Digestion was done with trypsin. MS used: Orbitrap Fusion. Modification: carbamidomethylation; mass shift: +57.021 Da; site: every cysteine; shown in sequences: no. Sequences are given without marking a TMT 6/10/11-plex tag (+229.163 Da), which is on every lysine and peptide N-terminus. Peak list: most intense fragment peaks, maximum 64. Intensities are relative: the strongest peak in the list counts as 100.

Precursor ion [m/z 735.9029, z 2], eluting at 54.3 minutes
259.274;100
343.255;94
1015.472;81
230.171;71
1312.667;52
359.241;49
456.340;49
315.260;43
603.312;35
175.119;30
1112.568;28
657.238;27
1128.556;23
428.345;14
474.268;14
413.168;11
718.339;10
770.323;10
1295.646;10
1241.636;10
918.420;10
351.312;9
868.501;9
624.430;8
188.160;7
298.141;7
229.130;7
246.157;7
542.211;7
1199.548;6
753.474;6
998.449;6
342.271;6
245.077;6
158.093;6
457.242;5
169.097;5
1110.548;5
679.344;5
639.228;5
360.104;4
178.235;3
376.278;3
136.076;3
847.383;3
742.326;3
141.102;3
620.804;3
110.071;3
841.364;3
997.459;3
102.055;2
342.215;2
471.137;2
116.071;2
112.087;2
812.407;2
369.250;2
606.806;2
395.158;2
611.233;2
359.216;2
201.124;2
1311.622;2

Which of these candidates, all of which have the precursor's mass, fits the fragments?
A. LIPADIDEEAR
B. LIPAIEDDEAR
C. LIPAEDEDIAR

It is C, LIPAEDEDIAR. Count of matched b and y ions: 9 for A, 9 for B and 16 for C.

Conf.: 0.99
Fragment ions:
343.255: b1
1015.472: y9
230.171: tag ion
359.241: y3
456.340: b2
315.260: a1
603.312: y5
175.119: y1
1112.568: b8
657.238: internal PAEDED
1128.556: y10
428.345: a2
474.268: y4
413.168: internal PAED
718.339: y6
918.420: y8
868.501: b6
624.430: b4
298.141: internal PAE
229.130: y2-NH3
246.157: y2
542.211: internal PAEDE
753.474: b5
998.449: y9-NH3
245.077: internal ED
158.093: y1-NH3
457.242: y4-NH3
169.097: internal PA
1110.548: y10-H2O
360.104: internal DED
847.383: y7
141.102: internal PA-CO
997.459: y9-H2O
102.055: E immonium
342.215: y3-NH3
112.087: R-NH3 immonium